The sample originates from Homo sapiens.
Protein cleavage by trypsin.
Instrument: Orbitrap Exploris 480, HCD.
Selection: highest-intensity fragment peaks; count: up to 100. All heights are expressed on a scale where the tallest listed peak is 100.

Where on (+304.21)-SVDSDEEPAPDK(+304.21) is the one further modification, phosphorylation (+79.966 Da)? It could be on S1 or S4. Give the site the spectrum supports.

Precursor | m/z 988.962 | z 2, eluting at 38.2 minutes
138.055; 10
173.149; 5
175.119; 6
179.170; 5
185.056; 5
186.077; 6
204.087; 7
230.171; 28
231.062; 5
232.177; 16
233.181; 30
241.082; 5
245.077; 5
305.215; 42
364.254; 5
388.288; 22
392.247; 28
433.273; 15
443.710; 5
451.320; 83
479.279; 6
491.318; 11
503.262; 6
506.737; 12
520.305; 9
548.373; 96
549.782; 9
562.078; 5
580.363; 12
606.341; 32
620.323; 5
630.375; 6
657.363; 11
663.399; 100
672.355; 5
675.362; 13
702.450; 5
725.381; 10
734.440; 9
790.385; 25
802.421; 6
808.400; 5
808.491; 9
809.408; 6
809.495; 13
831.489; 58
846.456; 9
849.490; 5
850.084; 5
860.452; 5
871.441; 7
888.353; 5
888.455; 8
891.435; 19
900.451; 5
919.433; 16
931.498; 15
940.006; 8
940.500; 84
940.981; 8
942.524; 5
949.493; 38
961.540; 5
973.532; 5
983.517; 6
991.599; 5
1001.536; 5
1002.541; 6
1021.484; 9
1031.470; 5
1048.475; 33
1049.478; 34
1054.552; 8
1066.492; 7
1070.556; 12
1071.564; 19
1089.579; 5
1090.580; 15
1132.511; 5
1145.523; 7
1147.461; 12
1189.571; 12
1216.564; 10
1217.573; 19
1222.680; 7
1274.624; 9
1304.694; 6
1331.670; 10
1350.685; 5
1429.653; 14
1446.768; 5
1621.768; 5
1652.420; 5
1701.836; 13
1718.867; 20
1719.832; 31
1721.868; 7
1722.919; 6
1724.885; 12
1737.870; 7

It sits on S4: (+304.21)-SVDS(+79.97)DEEPAPDK(+304.21). b1 at 392.247, b2 at 491.318 and b3 at 606.341 will fit S4 but will not fit S1.

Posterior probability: 90%
Fragment annotation: 451.32 is y1; 663.40 is y3; 734.44 is y4; 831.49 is y5; 1089.58 is y7; 392.25 is b1; 491.32 is b2; 606.34 is b3; 942.52 is y6-H2O; 1071.56 is y7-H2O; 675.36 is b4-H3PO4; 790.39 is b5-H3PO4; 919.43 is b6-H3PO4; 1048.48 is b7-H3PO4; 1145.52 is b8-H3PO4; 1216.56 is b9-H3PO4; 364.25 is a1; 305.22 is cleaved tag; 1049.48 is b7-H3PO4+i